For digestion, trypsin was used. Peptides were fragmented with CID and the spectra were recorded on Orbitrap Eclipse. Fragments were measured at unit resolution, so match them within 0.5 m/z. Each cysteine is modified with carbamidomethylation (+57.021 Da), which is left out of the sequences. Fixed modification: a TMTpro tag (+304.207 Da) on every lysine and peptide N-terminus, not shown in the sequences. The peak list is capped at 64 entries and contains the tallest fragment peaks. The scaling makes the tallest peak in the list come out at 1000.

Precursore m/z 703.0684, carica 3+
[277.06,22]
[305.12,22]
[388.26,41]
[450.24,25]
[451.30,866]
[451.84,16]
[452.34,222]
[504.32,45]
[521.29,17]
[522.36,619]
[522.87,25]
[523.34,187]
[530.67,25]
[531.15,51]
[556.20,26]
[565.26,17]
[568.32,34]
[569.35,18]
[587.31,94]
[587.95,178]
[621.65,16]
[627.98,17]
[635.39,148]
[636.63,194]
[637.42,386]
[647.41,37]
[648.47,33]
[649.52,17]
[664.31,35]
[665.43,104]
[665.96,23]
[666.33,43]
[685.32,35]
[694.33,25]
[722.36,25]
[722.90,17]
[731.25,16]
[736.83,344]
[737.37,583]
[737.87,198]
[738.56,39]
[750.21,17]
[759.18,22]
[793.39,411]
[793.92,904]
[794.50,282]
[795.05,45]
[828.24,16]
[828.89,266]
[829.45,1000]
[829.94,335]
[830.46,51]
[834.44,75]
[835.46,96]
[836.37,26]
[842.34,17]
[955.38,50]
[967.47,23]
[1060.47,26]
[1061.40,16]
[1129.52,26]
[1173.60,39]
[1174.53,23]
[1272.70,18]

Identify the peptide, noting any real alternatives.
1. DWDLPELVEAIAK 0.99

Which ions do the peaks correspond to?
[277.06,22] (n/a)
[305.12,22] (n/a)
[388.26,41] (n/a)
[450.24,25] (n/a)
[451.30,866] (y1)
[451.84,16] (n/a)
[452.34,222] (n/a)
[504.32,45] (y2-18)
[521.29,17] (n/a)
[522.36,619] (y2)
[522.87,25] (n/a)
[523.34,187] (n/a)
[530.67,25] (b6^2+)
[531.15,51] (n/a)
[556.20,26] (n/a)
[565.26,17] (n/a)
[568.32,34] (n/a)
[569.35,18] (n/a)
[587.31,94] (b7^2+)
[587.95,178] (n/a)
[621.65,16] (n/a)
[627.98,17] (n/a)
[635.39,148] (y3)
[636.63,194] (n/a)
[637.42,386] (y9^2+)
[647.41,37] (n/a)
[648.47,33] (n/a)
[649.52,17] (n/a)
[664.31,35] (n/a)
[665.43,104] (n/a)
[665.96,23] (n/a)
[666.33,43] (n/a)
[685.32,35] (n/a)
[694.33,25] (n/a)
[722.36,25] (n/a)
[722.90,17] (n/a)
[731.25,16] (n/a)
[736.83,344] (n/a)
[737.37,583] (b10^2+)
[737.87,198] (n/a)
[738.56,39] (n/a)
[750.21,17] (n/a)
[759.18,22] (n/a)
[793.39,411] (n/a)
[793.92,904] (b11^2+)
[794.50,282] (n/a)
[795.05,45] (n/a)
[828.24,16] (n/a)
[828.89,266] (b12^2+)
[829.45,1000] (n/a)
[829.94,335] (n/a)
[830.46,51] (n/a)
[834.44,75] (b4)
[835.46,96] (y5)
[836.37,26] (y5 isotope)
[842.34,17] (n/a)
[955.38,50] (n/a)
[967.47,23] (n/a)
[1060.47,26] (b6)
[1061.40,16] (b6 isotope)
[1129.52,26] (n/a)
[1173.60,39] (b7)
[1174.53,23] (b7 isotope)
[1272.70,18] (b8)

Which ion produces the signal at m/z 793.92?
The ion observed at m/z 793.92 is b11^2+. It represents the first 11 residues (DWDLPELVEAI), charge 2+.

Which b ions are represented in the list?
b4, b6, b7, b8, b10, b11 and b12.